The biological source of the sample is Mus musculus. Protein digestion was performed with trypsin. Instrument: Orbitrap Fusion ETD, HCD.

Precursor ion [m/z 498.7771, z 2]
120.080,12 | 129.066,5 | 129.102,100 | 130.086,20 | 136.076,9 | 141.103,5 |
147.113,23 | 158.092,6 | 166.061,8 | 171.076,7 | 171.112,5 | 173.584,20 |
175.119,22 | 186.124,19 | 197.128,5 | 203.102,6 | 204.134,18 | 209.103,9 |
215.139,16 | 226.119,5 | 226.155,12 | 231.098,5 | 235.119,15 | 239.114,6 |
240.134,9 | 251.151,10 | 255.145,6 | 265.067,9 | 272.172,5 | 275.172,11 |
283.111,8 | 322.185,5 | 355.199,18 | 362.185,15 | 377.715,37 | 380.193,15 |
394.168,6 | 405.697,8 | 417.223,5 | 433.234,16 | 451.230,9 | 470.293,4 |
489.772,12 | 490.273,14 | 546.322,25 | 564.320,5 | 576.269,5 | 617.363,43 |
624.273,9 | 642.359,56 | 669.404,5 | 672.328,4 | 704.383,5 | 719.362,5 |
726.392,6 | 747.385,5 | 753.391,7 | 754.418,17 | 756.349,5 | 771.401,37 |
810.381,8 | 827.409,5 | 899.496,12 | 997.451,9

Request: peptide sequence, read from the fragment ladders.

Taking the precursor at m/z 498.7771 with its charge of 2+, we get a neutral mass of 995.540 Da.

We read the y series from the C-terminus, starting from water plus a proton (19.018):
y1 147.113: +128.095 = K
y2 204.134: +57.021 = G
y3 275.172: +71.038 = A
y? 546.322: +271.150 = a gap (residues unknown)
y? 617.363: +71.041 = A
y? 754.418: +137.055 = H
Last y -> MH+ (whole peptide): 242.13 = maybe E + L/I, or K + N; order not shown

Beginning at a proton (1.007), read the b ions from the N-terminus:
b? 380.193: +379.186 = a gap (residues unknown)
b? 451.230: +71.037 = A
b? 564.320: +113.090 = L/I

Between the cleavages of b 564.320 and y 275.172, by the precursor mass: 158.06 = maybe A + S, or G + T; order not shown

These steps get as far as [gap 242.13]HAL[gap 158.06]AGK, leaving the gaps open. L stands for leucine or isoleucine, which have the same mass.

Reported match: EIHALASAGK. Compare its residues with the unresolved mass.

242.13: EI, 242.127 by calculation
158.06: AS, 158.069 by calculation
Peptide mass: 995.540 Da (calculated).

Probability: 0.99
Fragment assignments: 129.102 (y1-H2O); 617.363 (y7); 377.715 (y8++); 546.322 (y6); 147.113 (y1); 130.086 (y1-NH3); 186.124 (y2-H2O); 204.134 (y2); 754.418 (y8); 215.139 (a2); 362.185 (b3-H2O); 380.193 (b3); 490.273 (prec-H2O++ iso1); 489.772 (prec-H2O++); 275.172 (y3); 451.230 (b4); 322.185 (internal-IHA); 564.320 (b5)